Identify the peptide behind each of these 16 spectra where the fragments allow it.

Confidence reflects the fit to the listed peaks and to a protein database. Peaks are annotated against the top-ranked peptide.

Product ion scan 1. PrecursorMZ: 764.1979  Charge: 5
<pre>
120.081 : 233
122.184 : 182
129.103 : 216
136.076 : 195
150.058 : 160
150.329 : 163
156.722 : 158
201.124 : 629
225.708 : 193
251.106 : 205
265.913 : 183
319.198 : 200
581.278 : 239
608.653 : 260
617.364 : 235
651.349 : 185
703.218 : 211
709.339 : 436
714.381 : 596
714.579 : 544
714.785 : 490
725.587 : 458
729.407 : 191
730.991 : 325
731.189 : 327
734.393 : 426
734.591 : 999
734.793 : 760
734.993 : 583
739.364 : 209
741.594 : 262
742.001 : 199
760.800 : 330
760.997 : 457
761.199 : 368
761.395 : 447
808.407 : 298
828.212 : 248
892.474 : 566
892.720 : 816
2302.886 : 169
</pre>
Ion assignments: -
Possible sequences: no confident match

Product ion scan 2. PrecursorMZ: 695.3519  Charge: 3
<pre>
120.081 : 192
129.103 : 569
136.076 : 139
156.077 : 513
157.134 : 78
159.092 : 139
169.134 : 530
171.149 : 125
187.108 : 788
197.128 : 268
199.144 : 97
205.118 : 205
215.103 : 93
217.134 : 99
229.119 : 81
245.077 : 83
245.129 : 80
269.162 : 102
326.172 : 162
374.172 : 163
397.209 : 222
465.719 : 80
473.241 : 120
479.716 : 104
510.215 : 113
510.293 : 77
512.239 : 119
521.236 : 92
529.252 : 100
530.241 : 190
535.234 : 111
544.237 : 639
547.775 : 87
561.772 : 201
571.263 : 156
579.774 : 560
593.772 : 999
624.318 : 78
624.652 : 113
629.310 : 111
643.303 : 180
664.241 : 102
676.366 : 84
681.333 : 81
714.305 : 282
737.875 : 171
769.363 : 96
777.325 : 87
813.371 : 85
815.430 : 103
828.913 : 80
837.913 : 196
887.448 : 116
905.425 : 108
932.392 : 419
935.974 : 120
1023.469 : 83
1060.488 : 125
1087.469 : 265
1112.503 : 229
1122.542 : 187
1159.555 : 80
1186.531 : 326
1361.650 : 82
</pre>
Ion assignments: -
Possible sequences: no reliable match

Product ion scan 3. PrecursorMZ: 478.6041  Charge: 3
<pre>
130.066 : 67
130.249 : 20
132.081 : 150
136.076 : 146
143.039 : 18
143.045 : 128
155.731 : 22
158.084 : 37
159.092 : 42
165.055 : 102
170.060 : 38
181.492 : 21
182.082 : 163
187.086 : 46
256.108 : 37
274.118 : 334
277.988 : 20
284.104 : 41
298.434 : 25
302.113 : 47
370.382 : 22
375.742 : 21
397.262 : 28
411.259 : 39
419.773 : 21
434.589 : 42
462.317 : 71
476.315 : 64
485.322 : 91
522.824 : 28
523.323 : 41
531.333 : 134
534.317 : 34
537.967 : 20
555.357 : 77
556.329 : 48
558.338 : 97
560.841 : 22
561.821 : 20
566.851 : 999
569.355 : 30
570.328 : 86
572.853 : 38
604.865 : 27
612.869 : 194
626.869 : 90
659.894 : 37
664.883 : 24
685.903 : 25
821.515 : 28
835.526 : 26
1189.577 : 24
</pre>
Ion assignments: 136.076 -> imm. Y, 159.092 -> imm. W, 182.082 -> y1+, 274.118 -> a2+, 284.104 -> b2-H2O+, 302.113 -> b2+, 522.824 -> y9-NH3++, 531.333 -> y9++, 558.338 -> y10-NH3++, 566.851 -> y10++, 570.328 -> b10++, 626.869 -> b11++, 659.894 -> y11++
Possible sequences:
  DWAARAKRIALY [fairly confident]
Chemical formula: C66H104N20O16
Theoretical neutral mass: 1432.7939 Da
Stretches of unproven order: A4-A10

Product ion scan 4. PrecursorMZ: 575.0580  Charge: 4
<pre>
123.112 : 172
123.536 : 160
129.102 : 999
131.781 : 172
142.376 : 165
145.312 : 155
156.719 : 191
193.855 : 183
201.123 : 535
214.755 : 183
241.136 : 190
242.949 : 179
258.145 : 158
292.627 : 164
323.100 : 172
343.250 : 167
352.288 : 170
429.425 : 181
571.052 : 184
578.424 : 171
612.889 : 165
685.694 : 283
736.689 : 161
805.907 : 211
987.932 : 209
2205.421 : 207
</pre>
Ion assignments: -
Possible sequences: unknown

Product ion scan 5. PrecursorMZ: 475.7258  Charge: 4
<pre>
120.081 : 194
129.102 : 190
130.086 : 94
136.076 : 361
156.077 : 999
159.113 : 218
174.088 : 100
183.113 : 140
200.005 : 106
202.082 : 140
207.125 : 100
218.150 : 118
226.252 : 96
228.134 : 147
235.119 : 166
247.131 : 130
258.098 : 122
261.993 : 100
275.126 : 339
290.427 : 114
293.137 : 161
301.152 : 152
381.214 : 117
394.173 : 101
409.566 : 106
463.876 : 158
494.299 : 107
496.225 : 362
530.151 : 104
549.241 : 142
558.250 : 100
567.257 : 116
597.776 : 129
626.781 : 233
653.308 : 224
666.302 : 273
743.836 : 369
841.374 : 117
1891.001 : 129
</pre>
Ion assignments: -
Possible sequences: no reliable match

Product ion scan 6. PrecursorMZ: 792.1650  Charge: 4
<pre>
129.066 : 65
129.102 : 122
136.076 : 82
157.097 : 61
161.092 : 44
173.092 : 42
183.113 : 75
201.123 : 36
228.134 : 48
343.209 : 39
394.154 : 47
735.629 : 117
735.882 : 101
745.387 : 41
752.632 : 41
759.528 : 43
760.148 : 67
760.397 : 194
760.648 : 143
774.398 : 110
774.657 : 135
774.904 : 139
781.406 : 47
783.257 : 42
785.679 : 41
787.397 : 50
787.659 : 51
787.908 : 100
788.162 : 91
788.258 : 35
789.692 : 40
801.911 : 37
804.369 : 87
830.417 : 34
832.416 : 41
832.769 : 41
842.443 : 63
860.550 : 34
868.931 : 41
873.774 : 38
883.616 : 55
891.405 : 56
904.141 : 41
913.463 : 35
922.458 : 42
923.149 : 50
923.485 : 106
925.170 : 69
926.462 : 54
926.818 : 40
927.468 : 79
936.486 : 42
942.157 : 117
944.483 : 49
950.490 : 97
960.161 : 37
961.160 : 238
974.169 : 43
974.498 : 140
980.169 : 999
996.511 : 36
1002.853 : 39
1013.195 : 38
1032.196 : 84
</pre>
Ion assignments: -
Possible sequences: no peptide assigned

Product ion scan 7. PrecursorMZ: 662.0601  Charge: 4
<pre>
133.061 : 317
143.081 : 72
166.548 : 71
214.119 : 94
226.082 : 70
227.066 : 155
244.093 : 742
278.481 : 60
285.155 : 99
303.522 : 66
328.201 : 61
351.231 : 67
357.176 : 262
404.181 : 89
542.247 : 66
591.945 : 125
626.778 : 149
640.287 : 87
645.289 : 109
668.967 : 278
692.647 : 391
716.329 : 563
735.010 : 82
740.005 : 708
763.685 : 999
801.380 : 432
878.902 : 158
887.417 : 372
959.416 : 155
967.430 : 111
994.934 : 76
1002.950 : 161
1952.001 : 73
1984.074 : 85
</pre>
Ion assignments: 143.081 -> int(AA), 214.119 -> int(AAA), 226.082 -> b2-H2O+, 227.066 -> b2-NH3+, 244.093 -> b2+, 285.155 -> int(AAAA), 357.176 -> b3+, 404.181 -> y6++, 591.945 -> y15+++, 645.289 -> y16+++, 668.967 -> y17+++, 692.647 -> y18+++, 716.329 -> y19+++, 740.005 -> y20+++, 763.685 -> y21+++, 801.380 -> y22+++, 878.902 -> y15-NH3++, 887.417 -> y15++, 967.430 -> y16++, 1002.950 -> y17++
Possible sequences:
  DQLAAAAAC(+57.02)PAC(+57.02)PARGKENRRDC(+57.02)S [fairly confident]
Chemical formula: C103H173N39O37S3
Theoretical neutral mass: 2644.2017 Da
Stretches of unproven order: D1-Q2, P10-E18, N19-S24

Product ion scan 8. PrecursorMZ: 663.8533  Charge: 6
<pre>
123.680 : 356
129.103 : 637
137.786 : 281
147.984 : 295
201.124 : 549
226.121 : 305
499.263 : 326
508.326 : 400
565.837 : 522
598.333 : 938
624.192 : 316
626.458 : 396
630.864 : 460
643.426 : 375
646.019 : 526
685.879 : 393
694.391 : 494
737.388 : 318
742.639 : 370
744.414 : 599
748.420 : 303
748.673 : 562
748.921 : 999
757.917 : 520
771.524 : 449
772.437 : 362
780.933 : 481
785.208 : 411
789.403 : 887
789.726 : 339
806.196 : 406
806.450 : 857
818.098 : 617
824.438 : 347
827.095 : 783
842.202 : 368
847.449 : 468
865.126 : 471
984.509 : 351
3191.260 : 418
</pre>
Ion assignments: 201.124 -> a2+, 499.263 -> b4+, 508.326 -> y9++, 565.837 -> y10++, 598.333 -> b5+, 643.426 -> y6+, 685.879 -> y12-NH3++, 694.391 -> y12++, 771.524 -> y7+
Possible sequences:
  DLRNVC(+57.02)TEAGLFAIRAEREYIIQEDLMKAVRKVA [tentative]

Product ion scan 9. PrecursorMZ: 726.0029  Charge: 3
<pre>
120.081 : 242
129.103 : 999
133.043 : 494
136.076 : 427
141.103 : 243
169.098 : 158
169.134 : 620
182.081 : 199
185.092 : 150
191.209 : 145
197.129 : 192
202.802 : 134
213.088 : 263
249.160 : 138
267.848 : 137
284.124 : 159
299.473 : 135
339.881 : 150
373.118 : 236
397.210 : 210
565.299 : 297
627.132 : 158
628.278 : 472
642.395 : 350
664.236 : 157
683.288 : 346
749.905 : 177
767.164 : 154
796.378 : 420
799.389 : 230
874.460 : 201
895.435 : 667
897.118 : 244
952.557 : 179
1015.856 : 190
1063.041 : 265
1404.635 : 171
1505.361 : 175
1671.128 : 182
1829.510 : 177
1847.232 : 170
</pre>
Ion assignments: -
Possible sequences: unknown

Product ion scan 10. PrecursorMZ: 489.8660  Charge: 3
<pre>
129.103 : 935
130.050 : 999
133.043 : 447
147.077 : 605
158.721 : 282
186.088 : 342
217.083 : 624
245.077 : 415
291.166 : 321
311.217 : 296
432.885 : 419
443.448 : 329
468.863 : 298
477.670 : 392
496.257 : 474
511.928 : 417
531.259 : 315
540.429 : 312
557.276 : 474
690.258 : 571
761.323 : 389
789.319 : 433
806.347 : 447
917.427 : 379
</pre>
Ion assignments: 130.050 -> y1-NH3+, 133.043 -> imm. C(cam), 147.077 -> y1+, 217.083 -> a2+, 245.077 -> b2+, 690.258 -> b5+, 761.323 -> y6-NH3+, 789.319 -> b6+, 917.427 -> b7+
Possible sequences:
  DEC(+57.02)REVKDEC(+57.02)Q [confident]
Chemical formula: C55H90N18O25S2
Theoretical neutral mass: 1466.5766 Da
Stretches of unproven order: D1-E2, C3-E5, D8-C10

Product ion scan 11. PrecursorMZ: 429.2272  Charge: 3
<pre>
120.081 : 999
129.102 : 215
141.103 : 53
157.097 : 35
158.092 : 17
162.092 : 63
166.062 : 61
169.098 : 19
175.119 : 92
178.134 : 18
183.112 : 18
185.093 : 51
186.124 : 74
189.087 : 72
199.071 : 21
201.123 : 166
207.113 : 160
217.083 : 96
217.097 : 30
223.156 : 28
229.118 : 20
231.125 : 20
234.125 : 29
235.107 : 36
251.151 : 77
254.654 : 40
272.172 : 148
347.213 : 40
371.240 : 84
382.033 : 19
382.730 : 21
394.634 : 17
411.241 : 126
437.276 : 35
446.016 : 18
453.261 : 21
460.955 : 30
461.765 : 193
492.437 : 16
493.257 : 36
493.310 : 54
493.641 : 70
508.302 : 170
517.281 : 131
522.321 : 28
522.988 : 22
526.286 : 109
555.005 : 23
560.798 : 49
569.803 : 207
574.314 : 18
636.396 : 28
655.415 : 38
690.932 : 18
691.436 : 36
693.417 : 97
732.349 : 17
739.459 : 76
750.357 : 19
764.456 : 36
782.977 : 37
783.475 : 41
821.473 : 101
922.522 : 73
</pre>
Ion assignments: -
Possible sequences: unassigned

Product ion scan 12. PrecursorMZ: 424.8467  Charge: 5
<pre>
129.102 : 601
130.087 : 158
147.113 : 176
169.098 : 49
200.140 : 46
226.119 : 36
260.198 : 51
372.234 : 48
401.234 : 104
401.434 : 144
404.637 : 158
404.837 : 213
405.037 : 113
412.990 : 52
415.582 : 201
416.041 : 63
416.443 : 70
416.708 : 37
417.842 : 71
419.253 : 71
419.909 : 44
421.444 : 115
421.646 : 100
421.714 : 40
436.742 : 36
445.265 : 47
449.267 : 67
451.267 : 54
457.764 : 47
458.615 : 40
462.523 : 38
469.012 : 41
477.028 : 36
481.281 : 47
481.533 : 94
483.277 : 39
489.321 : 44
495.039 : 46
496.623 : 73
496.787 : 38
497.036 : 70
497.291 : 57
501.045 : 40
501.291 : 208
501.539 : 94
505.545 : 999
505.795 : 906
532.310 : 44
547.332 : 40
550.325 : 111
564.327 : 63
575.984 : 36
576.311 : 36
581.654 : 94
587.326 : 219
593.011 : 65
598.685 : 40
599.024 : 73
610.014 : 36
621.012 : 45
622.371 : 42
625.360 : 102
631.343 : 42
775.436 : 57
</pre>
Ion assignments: -
Possible sequences: unidentified

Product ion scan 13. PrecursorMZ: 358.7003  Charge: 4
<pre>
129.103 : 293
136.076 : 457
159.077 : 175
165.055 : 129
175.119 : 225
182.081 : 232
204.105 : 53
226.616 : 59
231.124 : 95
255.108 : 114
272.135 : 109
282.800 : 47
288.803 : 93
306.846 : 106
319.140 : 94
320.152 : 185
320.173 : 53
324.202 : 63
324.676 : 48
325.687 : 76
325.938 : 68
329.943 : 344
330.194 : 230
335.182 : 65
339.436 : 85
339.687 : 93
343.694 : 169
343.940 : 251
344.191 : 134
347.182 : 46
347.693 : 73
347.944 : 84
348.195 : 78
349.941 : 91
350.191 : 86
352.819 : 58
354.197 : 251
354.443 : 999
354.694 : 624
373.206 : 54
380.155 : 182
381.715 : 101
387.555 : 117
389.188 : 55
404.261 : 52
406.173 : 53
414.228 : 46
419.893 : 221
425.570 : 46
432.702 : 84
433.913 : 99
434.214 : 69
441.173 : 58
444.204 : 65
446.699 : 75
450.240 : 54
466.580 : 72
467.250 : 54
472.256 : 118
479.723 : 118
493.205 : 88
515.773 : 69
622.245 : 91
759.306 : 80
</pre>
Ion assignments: 175.119 -> y1+, 255.108 -> b2-NH3+, 272.135 -> b2+, 306.846 -> y7+++, 324.202 -> y5++, 329.943 -> y10++++, 330.194 -> y10++++ M+1, 354.197 -> precursor-H2O++++, 354.443 -> precursor-NH3++++, 354.694 -> precursor-NH3++++ M+1, 381.715 -> y6++, 387.555 -> y9+++, 404.261 -> y3+, 419.893 -> b10+++, 515.773 -> y8-NH3++
Possible sequences:
  DRLERDRSTKR [fairly confident]
Chemical formula: C56H102N24O20
Theoretical neutral mass: 1430.7702 Da
Stretches of unproven order: L3-E4, R7-S8, T9-K10

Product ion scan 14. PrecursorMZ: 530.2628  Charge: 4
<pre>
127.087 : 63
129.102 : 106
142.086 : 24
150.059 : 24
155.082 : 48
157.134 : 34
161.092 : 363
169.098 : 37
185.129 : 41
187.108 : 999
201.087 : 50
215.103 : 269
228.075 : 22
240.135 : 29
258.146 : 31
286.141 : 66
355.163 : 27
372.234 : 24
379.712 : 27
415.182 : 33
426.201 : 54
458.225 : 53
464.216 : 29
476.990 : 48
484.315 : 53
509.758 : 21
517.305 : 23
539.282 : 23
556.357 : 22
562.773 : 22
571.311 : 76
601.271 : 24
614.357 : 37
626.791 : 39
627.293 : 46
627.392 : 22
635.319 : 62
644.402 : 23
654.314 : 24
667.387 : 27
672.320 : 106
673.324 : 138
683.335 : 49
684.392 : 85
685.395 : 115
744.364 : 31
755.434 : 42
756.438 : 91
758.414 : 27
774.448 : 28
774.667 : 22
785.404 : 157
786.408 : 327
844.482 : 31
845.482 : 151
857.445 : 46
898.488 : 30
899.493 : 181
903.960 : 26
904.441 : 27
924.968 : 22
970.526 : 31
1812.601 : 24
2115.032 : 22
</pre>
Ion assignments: 150.059 -> y1+, 187.108 -> a2+, 215.103 -> b2+, 355.163 -> int(PGAE), 426.201 -> int(PGAEA), 464.216 -> y4+, 484.315 -> int(LLEK), 539.282 -> int(PGAEAL), 601.271 -> y5+, 626.791 -> y10++, 627.293 -> y10++ M+1, 635.319 -> y17+++, 683.335 -> y11++, 903.960 -> y16++
Possible sequences:
  DVPGAEALLEKHQEHKGEM [fairly confident]
Chemical formula: C90H144N26O31S
Theoretical neutral mass: 2117.0212 Da
Stretches of unproven order: D1-V2, G4-L8, E10-E14, K16-E18

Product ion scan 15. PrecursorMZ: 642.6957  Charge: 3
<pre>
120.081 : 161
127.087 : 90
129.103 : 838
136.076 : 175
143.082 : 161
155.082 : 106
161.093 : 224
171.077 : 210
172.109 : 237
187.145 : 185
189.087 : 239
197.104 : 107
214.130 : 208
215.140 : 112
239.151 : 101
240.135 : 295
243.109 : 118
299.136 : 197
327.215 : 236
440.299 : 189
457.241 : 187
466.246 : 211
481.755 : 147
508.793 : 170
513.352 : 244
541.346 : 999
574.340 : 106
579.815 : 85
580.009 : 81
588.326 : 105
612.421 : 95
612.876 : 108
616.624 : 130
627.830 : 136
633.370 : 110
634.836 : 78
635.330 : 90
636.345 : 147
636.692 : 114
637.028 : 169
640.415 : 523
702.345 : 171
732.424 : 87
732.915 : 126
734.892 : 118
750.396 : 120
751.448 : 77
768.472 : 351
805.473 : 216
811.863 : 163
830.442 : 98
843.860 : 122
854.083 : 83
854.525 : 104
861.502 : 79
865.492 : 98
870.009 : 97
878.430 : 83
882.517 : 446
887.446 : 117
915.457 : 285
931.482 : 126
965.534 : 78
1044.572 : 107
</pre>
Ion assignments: -
Possible sequences: unidentified

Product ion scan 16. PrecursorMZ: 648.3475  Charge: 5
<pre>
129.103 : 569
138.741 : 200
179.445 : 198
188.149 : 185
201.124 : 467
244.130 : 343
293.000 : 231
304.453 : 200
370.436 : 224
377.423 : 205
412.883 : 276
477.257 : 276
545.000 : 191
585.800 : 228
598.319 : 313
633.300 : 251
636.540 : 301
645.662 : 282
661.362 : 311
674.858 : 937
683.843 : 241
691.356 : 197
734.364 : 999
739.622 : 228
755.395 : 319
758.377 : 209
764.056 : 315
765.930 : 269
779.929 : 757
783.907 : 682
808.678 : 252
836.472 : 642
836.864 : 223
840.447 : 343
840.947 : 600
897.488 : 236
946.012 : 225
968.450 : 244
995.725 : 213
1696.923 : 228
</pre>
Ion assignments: 598.319 -> y14+++, 674.858 -> b13++, 683.843 -> y10++, 734.364 -> y11++, 779.929 -> b15++, 783.907 -> y12++, 836.472 -> b16++, 840.447 -> y13++, 840.947 -> y13++ M+1, 897.488 -> y6-NH3+
Possible sequences:
  DSAASRVRAHPSLPLLVTAHEDRHIRFW [tentative]

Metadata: The sample derives from Trichoplusia ni. Sample conditions: strain: High Five cells; material: purified recombinant human UBR4/KCMF1/CALM1 complex with copurified insect proteins; extract: HisTrap affinity and size-exclusion purification. Digestion of the proteins employed Asp-N. The instrument in this experiment was Orbitrap Exploris 480; ions were fragmented by HCD.